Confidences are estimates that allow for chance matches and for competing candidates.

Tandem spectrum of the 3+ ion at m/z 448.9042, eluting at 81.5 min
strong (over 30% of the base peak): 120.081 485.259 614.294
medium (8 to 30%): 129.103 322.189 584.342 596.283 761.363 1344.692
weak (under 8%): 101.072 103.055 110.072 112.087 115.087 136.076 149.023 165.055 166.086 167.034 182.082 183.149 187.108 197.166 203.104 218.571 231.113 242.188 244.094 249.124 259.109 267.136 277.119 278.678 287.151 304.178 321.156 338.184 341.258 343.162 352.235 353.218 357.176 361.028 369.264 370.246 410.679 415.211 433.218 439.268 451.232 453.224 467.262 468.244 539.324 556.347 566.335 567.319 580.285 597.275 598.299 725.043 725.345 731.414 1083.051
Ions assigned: immonium F at 120.081; y4 at 614.294; y5 at 761.363; b5 at 584.342; parent at 1344.692; y4-H2O at 596.283; immonium Y at 136.076; FE-CO internal at 249.124; b3 at 370.246; y2 at 338.184; QDV internal at 343.162; b4-NH3 at 468.244; FE internal at 277.119; y2-NH3 at 321.156; a5 at 556.347; EFR internal at 433.218; EFR-H2O internal at 415.211; b2 at 242.188; b6 at 731.414; y4-NH3 at 597.275; y1 at 182.082; QD internal at 244.094; LQD internal at 357.176; b3-H2O at 352.235; b5-NH3 at 567.319; FR internal at 304.178; b4-H2O at 467.262; b5-H2O at 566.335; b3-NH3 at 353.218; immonium R-NH3 at 112.087; immonium Q at 101.072; FE-H2O internal at 259.109
Match: KLQDVFEFRY - confident
PTMs: none
Calculated mass: 1343.6874 Da
Mass error: +2.5 ppm
Intensity explained: 64%
Cleavages seen: 6 of 9
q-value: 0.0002
Protein: Bromodomain-containing protein 2 (BRD2, P25440)
Precursor neutral mass: 1343.691 Da

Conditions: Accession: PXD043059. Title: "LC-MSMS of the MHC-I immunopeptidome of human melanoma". This one is from Homo sapiens. Protease digestion: not performed. MS used: orbitrap.